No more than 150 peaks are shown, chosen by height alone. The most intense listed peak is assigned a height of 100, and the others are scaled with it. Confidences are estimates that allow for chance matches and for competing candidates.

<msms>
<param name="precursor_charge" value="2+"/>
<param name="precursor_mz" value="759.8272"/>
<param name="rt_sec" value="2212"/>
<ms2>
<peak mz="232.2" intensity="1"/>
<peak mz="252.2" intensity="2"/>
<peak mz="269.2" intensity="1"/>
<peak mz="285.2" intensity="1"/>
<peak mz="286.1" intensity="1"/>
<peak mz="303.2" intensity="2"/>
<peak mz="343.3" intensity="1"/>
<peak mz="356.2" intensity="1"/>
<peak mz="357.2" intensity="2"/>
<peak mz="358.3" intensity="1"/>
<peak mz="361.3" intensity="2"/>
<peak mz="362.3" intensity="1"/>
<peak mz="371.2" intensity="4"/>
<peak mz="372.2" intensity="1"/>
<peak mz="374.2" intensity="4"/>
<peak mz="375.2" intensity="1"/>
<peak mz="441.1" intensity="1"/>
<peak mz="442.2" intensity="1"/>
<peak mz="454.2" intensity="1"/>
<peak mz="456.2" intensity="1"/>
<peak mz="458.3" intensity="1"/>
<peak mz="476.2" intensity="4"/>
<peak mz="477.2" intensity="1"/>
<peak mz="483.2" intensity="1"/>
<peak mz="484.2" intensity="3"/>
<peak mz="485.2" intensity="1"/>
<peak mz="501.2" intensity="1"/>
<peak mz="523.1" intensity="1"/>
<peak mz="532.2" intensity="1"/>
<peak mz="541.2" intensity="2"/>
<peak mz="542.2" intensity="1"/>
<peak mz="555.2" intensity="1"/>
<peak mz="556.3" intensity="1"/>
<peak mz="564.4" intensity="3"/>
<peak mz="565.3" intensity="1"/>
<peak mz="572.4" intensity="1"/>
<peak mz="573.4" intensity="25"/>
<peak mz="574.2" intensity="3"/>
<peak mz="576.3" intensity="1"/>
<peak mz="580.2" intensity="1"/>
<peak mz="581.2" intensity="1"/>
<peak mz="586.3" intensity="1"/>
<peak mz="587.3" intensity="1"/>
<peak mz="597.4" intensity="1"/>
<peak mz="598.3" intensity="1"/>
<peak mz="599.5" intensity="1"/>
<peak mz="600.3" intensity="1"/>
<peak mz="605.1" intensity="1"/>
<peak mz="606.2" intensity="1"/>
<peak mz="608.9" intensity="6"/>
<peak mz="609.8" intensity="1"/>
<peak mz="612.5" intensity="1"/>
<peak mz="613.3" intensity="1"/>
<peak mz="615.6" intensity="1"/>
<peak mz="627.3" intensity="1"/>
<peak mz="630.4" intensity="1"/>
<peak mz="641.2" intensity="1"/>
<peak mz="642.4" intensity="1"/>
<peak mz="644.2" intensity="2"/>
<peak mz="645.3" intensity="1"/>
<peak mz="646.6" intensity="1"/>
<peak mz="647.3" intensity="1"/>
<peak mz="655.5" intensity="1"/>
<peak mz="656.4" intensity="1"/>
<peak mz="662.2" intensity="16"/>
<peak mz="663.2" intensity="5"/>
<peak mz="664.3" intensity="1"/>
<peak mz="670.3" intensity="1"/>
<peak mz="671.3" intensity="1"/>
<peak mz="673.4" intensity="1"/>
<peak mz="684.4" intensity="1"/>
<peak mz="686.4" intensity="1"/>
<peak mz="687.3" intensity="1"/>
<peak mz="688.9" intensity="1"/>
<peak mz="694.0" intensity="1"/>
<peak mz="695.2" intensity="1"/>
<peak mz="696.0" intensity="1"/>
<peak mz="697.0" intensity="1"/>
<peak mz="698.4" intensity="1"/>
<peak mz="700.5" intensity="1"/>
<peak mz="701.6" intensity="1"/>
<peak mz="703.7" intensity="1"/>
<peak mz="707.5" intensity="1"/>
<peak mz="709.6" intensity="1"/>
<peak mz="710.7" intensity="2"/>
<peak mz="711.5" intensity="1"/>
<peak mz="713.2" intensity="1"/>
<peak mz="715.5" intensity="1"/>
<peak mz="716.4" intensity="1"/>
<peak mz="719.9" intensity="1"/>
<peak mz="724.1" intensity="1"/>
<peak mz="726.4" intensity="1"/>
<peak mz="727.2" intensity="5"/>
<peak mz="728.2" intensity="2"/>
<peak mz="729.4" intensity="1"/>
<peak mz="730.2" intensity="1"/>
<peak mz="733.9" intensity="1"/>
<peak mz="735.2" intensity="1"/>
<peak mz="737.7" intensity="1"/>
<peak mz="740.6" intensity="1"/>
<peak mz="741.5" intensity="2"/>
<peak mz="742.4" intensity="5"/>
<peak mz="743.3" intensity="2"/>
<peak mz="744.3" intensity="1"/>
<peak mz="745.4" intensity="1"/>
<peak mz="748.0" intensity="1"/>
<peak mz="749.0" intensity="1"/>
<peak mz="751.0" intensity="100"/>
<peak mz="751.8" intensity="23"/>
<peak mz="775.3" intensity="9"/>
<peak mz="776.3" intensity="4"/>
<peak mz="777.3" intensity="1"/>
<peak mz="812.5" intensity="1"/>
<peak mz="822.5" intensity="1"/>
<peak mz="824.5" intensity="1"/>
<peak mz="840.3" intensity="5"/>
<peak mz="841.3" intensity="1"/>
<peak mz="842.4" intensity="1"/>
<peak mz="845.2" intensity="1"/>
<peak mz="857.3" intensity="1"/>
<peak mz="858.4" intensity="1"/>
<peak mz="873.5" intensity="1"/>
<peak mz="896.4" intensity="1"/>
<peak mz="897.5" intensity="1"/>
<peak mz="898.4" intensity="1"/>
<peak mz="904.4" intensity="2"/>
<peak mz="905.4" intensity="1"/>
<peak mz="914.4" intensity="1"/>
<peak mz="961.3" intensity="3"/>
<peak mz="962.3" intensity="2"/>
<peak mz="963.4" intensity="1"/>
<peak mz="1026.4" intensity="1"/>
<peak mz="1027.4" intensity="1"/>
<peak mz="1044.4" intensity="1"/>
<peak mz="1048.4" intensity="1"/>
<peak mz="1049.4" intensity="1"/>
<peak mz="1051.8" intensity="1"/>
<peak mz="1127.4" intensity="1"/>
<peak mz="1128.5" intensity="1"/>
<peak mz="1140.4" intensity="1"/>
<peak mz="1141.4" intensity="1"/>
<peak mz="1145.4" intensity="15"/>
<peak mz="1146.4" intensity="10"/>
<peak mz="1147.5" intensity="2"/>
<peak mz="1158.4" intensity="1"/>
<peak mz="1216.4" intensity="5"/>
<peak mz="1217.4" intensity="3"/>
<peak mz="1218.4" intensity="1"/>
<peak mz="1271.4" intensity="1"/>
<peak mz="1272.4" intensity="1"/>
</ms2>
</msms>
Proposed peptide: QC(pam)APSGEIGEDEGR
Estimated confidence: 0.75
Other possibilities: none of these (0.25)
Measured neutral mass: 1517.640 Da
Peak annotations: {"751.0": "parent-H2O 2+", "573.4": "y11 2+", "662.2": "y6", "1145.4": "y11", "1146.4": "y11 isotope", "775.3": "y7", "608.9": "y12 2+", "727.2": "b7-NH3", "663.2": "y6 isotope", "840.3": "b8-NH3", "1216.4": "y12", "374.2": "b3", "476.2": "y4", "776.3": "y7 isotope", "961.3": "y9", "1217.4": "y12 isotope", "564.4": "y11-H2O 2+", "728.2": "b7-NH3 isotope", "962.3": "y9 isotope", "841.3": "b8-NH3 isotope", "477.2": "y4 isotope", "375.2": "b3 isotope"}

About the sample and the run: The sample is from Magallana gigas. The digest was prepared with trypsin. MS2 fragmentation method: CID. Fragment masses are of low resolution, good to about 0.5 m/z.